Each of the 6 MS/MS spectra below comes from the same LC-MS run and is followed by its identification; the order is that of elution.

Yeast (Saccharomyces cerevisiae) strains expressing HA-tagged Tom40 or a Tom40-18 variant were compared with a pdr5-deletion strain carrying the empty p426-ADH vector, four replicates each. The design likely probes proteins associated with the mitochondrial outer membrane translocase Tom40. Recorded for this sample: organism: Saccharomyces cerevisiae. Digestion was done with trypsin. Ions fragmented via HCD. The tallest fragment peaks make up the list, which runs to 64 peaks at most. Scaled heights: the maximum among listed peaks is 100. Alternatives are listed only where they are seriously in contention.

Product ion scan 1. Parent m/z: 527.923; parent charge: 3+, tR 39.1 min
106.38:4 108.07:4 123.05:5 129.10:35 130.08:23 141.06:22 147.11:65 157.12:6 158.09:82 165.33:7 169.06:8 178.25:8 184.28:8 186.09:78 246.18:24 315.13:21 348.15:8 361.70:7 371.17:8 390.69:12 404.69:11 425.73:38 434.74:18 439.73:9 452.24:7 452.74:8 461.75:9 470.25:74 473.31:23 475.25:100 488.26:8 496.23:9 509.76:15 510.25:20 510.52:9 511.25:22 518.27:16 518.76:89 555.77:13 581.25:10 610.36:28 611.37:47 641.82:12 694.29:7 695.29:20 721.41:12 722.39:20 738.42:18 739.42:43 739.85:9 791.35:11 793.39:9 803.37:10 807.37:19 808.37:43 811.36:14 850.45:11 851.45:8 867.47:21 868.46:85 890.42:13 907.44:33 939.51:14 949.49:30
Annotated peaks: 811.36 [y6]; 555.77 [y9++]; 641.82 [y11++]; 186.09 [b2]; 371.17 [b4]; 169.06 [b2-NH3]; 158.09 [a2]
Top hit: NANATVTVC[+71.0371]HSHTR
Match probability: 90%
Probable co-eluting peptide: NAEQHNLVK, charge 2, m/z 526.78; its peaks: 147.11 [y1]; 246.18 [y2]; 315.13 [b3]; 473.31 [y4]; 610.36 [y5]; 694.29 [b6]; 738.42 [y6]; 807.37 [b7]

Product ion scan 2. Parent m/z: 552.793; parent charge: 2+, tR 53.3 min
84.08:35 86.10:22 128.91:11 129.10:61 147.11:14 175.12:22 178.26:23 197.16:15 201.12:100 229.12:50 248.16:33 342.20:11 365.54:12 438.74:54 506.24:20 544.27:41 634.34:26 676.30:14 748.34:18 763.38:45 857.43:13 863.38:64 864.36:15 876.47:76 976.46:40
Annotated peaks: 147.11 [y1]; 248.16 [y2]; 506.24 [y4]; 634.34 [y5]; 763.38 [y6]; 876.47 [y7]; 438.74 [y7++]; 229.12 [b2]; 342.20 [b3]; 857.43 [b7]; 129.10 [y1-H2O]; 201.12 [a2]; 544.27 [prec-NH3++]; 84.08 [immonium K-NH3]; 86.10 [immonium L/I]
Top hit: DILEKEETK
Match probability: 99%
Modified residues: none | Molecular formula: C47H81N11O19 | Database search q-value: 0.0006

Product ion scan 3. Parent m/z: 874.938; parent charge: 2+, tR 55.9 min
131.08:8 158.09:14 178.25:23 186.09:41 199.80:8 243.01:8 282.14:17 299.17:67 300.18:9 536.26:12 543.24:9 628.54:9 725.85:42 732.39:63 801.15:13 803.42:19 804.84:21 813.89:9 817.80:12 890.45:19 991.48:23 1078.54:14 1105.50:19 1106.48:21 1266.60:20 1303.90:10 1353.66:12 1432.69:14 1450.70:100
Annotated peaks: 536.26 [y5]; 732.39 [y7]; 803.42 [y8]; 890.45 [y9]; 1078.54 [y11]; 1266.60 [y13]; 1353.66 [y14]; 1450.70 [y15]; 725.85 [y15++]; 186.09 [b2]; 299.17 [b3]; 1432.69 [y15-H2O]; 282.14 [b3-NH3]; 158.09 [a2]
Top hit: NALPSSTSTSAPVSSTNK
Match probability: 99%
Modified residues: none | Molecular formula: C71H121N21O30 | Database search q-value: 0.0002

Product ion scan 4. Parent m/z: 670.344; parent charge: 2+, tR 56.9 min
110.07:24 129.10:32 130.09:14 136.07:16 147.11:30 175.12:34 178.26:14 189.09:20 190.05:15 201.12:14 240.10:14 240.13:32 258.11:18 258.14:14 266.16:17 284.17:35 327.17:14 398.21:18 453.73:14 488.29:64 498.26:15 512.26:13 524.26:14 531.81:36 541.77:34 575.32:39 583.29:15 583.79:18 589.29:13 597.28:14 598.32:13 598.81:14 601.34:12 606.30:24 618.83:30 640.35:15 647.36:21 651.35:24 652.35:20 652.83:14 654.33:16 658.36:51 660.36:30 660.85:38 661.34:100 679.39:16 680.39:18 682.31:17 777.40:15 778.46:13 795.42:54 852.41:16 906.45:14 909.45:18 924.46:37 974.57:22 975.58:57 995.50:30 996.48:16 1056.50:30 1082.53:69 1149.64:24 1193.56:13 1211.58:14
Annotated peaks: 147.11 [y1]; 284.17 [y2]; 601.34 [y5]; 658.36 [y6]; 795.42 [y7]; 398.21 [y7++]; 924.46 [y8]; 995.50 [y9]; 498.26 [y9++]; 1082.53 [y10]; 541.77 [y10++]; 598.32 [y11++]; 258.14 [b3]; 682.31 [b7]; 852.41 [b9]; 1056.50 [b11]; 1193.56 [b12]; 597.28 [b12++]; 129.10 [y1-H2O]; 130.09 [y1-NH3]; 266.16 [y2-H2O]; 906.45 [y8-H2O]; 453.73 [y8-H2O++]; 240.13 [b3-H2O]; 327.17 [b4-H2O]; 661.34 [prec-H2O++]; 201.12 [int. SI]; 110.07 [immonium H]
Top hit: GSISAEHGIGFHK
Match probability: 99%
Modified residues: none | Molecular formula: C59H90N18O18 | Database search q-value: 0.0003

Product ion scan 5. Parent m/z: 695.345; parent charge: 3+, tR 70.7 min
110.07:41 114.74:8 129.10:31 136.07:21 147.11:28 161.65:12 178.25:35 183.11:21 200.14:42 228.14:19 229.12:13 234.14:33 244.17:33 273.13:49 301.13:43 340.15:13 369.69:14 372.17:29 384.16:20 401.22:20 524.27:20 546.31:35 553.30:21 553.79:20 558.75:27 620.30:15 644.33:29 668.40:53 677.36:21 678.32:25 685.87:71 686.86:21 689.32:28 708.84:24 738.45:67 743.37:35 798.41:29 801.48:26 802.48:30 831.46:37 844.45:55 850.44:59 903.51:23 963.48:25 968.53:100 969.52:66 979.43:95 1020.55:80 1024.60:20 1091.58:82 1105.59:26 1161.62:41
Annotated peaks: 147.11 [y1]; 234.14 [y2]; 620.30 [y5]; 979.43 [y8]; 558.75 [y9++]; 668.40 [b6]; 831.46 [b7]; 968.53 [b8]; 1105.59 [b9]; 553.30 [b9++]; 129.10 [y1-H2O]; 110.07 [immonium H]; 136.07 [immonium Y]
Top hit: RIIGLDYHHPDFEQESK
Match probability: 90%
Modified residues: none | Molecular formula: C93H138N26O29 | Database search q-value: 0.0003

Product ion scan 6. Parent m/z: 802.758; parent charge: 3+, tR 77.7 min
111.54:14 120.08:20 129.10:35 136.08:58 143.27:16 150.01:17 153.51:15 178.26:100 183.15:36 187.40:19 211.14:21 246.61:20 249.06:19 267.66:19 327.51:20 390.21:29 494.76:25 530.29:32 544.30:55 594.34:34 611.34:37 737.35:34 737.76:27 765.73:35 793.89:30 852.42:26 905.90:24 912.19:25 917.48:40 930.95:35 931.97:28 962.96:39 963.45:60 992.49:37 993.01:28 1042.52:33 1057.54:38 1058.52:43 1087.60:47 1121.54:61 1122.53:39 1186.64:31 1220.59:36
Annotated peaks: 390.21 [y3]; 917.48 [y8]; 1121.54 [y10]; 1220.59 [y11]; 992.49 [y20++]; 211.14 [b2]; 494.76 [b11++]; 1087.60 [b12]; 544.30 [b12++]; 1186.64 [b13]; 129.10 [y1-H2O]; 1057.54 [y10-CH4SO]; 793.89 [y16-NH3++]; 183.15 [a2]
Top hit: LPLVGGHEGAGVVVGM(+15.99)GENVKGWK
Match probability: 90%
Modified residues: oxidation on M16 | Molecular formula: C107H172N30O31S | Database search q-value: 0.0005